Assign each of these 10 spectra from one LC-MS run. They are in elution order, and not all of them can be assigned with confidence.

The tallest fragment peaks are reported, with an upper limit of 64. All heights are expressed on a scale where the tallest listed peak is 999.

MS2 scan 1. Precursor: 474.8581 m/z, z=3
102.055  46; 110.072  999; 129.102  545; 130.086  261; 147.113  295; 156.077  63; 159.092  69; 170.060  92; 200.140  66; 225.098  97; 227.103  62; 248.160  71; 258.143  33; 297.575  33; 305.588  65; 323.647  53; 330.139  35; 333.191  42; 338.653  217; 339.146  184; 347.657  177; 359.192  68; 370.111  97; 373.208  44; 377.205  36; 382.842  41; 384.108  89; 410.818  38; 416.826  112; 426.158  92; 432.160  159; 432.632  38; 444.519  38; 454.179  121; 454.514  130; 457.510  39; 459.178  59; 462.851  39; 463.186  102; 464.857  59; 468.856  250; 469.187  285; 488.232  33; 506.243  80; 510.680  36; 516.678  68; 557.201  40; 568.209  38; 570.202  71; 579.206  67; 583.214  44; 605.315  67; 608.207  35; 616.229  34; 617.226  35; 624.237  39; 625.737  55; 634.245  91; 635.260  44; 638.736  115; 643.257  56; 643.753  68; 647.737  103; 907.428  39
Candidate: HSC(cam)NTEPVSPEK + a calcium ion in place of two protons (+37.947 Da) (site open) [0.90]
Assigned peaks: 102.055 [E immonium], 110.072 [H immonium], 129.102 [y1-H2O], 130.086 [y1-NH3], 147.113 [y1], 225.098 [b2], 227.103 [internal PE], 258.143 [y2-H2O], 373.208 [y3], 384.108 [b6++], 432.632 [b7++], 468.856 [p-H2O+++], 469.187 [p-NH3+++], 516.678 [b9-H2O++], 634.245 [y11-H2O++], 638.736 [b11++], 643.257 [y11++]

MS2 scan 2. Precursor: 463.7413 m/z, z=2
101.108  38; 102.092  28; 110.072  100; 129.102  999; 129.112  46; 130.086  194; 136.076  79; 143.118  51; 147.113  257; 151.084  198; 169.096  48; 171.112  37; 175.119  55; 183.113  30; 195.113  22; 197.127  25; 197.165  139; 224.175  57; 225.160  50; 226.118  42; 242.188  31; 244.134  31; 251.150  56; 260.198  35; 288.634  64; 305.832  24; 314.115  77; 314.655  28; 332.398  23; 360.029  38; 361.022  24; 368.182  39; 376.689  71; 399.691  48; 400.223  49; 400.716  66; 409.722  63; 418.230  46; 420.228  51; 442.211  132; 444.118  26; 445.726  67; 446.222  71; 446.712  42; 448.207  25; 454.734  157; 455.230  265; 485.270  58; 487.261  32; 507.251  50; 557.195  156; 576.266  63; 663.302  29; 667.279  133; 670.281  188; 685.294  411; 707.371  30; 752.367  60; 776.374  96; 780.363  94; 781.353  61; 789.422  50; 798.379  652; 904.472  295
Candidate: KLQDC(cam)IK plus a sodium ion in place of a proton (+21.982 Da), site not determined [0.90]
Assigned peaks: 101.108 [a1], 129.102 [y1-H2O], 130.086 [y1-NH3], 147.113 [y1], 224.175 [b2-H2O], 225.160 [b2-NH3], 242.188 [b2], 260.198 [y2], 399.691 [y6++], 420.228 [y3], 454.734 [p-H2O++], 455.230 [p-NH3++], 507.251 [b4], 667.279 [b5], 685.294 [y5], 780.363 [b6], 781.353 [y6-NH3], 798.379 [y6]

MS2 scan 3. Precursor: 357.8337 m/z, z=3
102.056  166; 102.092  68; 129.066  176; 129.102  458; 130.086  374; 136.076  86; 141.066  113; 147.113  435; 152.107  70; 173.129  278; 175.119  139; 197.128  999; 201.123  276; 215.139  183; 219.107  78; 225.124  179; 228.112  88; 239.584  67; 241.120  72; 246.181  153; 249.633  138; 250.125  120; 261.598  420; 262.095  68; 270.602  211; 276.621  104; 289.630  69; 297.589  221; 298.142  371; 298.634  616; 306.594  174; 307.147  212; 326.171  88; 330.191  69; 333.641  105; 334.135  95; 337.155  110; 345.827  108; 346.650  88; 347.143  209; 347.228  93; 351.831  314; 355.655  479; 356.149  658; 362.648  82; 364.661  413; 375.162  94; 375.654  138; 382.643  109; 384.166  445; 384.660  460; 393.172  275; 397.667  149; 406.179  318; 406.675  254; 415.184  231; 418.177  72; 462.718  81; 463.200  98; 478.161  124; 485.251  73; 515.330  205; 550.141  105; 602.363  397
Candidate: ELTDDLTVK + a calcium ion in place of two protons (+37.947 Da) (site open) [0.90]
Assigned peaks: 102.056 [a1], 129.102 [y1-H2O], 130.086 [y1-NH3], 147.113 [y1], 173.129 [internal TV-CO], 201.123 [internal TV], 215.139 [a2], 225.124 [b2-H2O], 246.181 [y2], 298.142 [y5-H2O++], 298.634 [y5-NH3++], 307.147 [y5++], 326.171 [b3-H2O], 347.228 [y3], 351.831 [p-H2O+++], 355.655 [y6-H2O++], 356.149 [y6-NH3++], 364.661 [y6++], 406.179 [y7-H2O++], 406.675 [y7-NH3++], 415.184 [y7++], 462.718 [y8-H2O++]

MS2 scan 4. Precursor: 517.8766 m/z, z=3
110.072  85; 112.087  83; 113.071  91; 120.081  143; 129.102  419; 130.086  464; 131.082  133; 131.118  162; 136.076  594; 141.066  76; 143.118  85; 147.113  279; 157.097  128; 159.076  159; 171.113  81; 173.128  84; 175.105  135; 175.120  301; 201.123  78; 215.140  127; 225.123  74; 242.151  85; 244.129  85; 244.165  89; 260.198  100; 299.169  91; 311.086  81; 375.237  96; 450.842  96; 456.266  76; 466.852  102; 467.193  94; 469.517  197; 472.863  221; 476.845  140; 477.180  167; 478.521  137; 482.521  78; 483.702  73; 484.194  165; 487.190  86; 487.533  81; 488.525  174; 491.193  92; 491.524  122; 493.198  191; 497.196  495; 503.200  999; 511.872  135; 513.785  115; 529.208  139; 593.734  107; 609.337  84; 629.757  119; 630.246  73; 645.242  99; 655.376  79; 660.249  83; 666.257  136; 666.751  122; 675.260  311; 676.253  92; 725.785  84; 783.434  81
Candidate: TTYEC(cam)YSAYSLR with a potassium ion in place of a proton (+37.956 Da) (unlocalised) [0.90]
Assigned peaks: 112.087 [R-NH3 immonium], 136.076 [Y immonium], 175.105 [a2], 175.120 [y1], 375.237 [y3], 484.194 [y11+++], 511.872 [p-H2O+++], 593.734 [y9++], 609.337 [y5], 666.257 [y10-H2O++], 666.751 [y10-NH3++], 675.260 [y10++], 725.785 [y11++]

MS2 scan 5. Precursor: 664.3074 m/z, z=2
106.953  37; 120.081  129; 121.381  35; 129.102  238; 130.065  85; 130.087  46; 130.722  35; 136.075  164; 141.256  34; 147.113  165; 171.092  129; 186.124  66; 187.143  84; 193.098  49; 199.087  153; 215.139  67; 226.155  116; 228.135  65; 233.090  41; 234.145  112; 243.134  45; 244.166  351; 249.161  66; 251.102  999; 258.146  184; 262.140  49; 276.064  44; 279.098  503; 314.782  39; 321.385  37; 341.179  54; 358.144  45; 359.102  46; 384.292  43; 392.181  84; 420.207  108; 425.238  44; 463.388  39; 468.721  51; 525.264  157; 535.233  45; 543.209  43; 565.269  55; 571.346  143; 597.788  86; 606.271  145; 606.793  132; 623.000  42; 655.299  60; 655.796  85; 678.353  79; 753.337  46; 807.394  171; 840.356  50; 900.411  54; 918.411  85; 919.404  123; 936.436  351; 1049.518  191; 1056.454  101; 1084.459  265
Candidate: unidentified

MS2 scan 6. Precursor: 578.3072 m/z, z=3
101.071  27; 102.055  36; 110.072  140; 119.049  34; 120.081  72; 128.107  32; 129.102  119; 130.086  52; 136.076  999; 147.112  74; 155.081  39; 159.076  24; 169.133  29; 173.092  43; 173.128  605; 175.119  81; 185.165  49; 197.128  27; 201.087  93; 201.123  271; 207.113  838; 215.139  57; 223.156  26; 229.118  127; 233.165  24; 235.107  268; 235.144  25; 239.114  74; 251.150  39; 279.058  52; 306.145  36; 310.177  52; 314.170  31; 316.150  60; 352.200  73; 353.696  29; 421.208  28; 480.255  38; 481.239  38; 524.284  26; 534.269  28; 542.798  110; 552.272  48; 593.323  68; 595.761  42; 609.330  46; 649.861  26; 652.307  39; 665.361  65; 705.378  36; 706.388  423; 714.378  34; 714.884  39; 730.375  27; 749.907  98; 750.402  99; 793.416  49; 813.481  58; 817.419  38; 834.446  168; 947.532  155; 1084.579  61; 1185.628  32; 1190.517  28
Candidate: AYAEITHLQPGTLYR [0.99]
Assigned peaks: 101.071 [Q immonium], 102.055 [E immonium], 110.072 [H immonium], 136.076 [Y immonium], 155.081 [internal PG], 159.076 [internal GT], 173.092 [internal AE-CO], 175.119 [y1], 197.128 [internal IT-H2O], 201.087 [internal AE], 207.113 [a2], 215.139 [internal IT], 223.156 [internal HL-CO], 235.107 [b2], 239.114 [internal TH], 251.150 [internal HL], 306.145 [b3], 314.170 [internal AEI], 352.200 [internal ITH], 353.696 [y6++], 480.255 [internal THLQ], 481.239 [internal EITH], 542.798 [y9++], 593.323 [y10++], 609.330 [y5], 649.861 [y11++], 705.378 [y12-H2O++], 706.388 [y6], 714.378 [y12++], 714.884 [y12++ 13C], 749.907 [y13++], 817.419 [y7-NH3], 834.446 [y7], 947.532 [y8], 1084.579 [y9], 1185.628 [y10]

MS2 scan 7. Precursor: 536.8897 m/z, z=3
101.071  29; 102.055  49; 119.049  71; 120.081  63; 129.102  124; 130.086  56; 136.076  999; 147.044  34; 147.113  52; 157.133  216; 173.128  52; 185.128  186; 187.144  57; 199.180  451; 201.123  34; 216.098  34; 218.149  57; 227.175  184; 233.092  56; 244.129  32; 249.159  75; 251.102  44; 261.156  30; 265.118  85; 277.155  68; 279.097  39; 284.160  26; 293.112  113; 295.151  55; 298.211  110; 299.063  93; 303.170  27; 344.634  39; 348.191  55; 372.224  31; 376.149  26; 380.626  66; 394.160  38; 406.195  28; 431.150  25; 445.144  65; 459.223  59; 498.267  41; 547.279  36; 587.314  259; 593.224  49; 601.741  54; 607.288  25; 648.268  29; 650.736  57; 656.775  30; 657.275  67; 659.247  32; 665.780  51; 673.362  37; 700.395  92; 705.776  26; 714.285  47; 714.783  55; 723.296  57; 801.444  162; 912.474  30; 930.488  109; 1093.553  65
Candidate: YDSLQDELGSAMNK with a calcium ion in place of two protons (+37.947 Da) (unlocalised) [0.40]
Assigned peaks: 101.071 [Q immonium], 102.055 [E immonium], 129.102 [y1-H2O], 130.086 [y1-NH3], 136.076 [Y immonium], 147.113 [y1], 216.098 [internal GSA], 244.129 [y2-NH3], 251.102 [a2], 261.156 [y2], 279.097 [b2], 607.288 [y6], 656.775 [y12-H2O++], 657.275 [y12-NH3++], 665.780 [y12++], 714.285 [y13-H2O++], 714.783 [y13-NH3++], 723.296 [y13++]

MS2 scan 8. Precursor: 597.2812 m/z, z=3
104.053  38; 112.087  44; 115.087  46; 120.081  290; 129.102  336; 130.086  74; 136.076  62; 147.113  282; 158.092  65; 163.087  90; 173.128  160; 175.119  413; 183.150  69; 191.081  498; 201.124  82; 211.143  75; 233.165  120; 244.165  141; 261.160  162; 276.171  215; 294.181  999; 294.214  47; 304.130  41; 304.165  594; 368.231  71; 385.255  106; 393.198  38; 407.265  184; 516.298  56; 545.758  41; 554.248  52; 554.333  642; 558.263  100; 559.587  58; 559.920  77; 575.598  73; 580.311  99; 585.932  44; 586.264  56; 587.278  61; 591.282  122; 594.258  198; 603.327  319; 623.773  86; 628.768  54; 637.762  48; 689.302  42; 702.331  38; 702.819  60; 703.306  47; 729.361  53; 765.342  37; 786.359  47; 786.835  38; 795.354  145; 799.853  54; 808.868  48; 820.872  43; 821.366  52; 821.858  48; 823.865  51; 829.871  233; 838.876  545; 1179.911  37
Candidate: ISGQYLIMGADSMPIR + a calcium ion in place of two protons (+37.947 Da) (site open) [0.40]
Assigned peaks: 104.053 [M immonium], 112.087 [R-NH3 immonium], 136.076 [Y immonium], 158.092 [y1-NH3], 173.128 [a2], 175.119 [y1], 201.124 [b2], 368.231 [y3-NH3], 385.255 [y3], 516.298 [y4], 559.587 [y15+++], 559.920 [y15+++ 13C], 591.282 [p-H2O+++], 603.327 [y5], 702.819 [y12++], 786.359 [y14-H2O++], 795.354 [y14++], 829.871 [y15-H2O++], 838.876 [y15++]

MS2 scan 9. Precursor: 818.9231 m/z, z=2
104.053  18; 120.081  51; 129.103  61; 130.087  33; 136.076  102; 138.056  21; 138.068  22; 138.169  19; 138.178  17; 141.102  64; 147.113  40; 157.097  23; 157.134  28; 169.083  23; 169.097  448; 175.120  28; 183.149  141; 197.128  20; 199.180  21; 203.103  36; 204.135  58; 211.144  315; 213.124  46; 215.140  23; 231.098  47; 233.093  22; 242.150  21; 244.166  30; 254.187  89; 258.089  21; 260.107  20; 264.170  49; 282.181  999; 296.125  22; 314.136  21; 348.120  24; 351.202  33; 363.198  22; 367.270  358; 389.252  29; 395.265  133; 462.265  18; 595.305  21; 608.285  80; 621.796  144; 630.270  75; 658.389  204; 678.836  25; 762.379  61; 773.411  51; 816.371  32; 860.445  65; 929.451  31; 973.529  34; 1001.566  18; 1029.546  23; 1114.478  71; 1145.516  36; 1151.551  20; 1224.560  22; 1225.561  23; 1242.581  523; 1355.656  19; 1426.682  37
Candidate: no reliable match

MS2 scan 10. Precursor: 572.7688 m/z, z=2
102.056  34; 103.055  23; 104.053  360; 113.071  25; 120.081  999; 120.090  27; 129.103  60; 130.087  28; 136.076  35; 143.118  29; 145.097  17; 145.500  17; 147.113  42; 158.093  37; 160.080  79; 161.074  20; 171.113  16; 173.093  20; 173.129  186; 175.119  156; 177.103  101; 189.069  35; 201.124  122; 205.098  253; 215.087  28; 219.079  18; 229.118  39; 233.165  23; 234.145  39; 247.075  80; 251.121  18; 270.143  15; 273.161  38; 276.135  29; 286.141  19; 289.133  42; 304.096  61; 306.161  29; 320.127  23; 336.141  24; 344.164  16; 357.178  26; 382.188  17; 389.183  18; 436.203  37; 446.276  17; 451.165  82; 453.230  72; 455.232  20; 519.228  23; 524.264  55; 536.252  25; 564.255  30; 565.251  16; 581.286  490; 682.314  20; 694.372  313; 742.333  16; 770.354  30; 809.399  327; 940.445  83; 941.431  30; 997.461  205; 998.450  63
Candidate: FGMDLGAFMR [0.99]
Assigned peaks: 104.053 [M immonium], 120.081 [F immonium], 143.118 [internal LG-CO], 158.093 [y1-NH3], 161.074 [internal GM-CO], 171.113 [internal LG], 175.119 [y1], 177.103 [a2], 189.069 [internal GM], 201.124 [internal DL-CO], 205.098 [b2], 219.079 [internal MD-CO], 229.118 [internal DL], 247.075 [internal MD], 276.135 [internal GAF], 286.141 [internal DLG], 289.133 [y2-NH3], 304.096 [internal GMD], 306.161 [y2], 336.141 [b3], 357.178 [internal DLGA], 436.203 [y3-NH3], 451.165 [b4], 453.230 [y3], 524.264 [y4], 536.252 [a5], 564.255 [b5], 581.286 [y5], 694.372 [y6], 809.399 [y7], 940.445 [y8], 997.461 [y9]

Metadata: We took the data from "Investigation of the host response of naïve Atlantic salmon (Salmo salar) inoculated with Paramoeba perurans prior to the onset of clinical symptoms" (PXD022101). The sample originates from Salmo salar. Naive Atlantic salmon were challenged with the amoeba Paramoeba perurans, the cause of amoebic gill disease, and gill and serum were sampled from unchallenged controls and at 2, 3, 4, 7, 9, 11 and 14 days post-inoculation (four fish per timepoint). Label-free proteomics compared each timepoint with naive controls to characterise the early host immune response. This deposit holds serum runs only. Sample details: material: blood serum. Proteins were subjected to digestion with trypsin. The mass spectrometer used was Q Exactive, with HCD as the fragmentation method.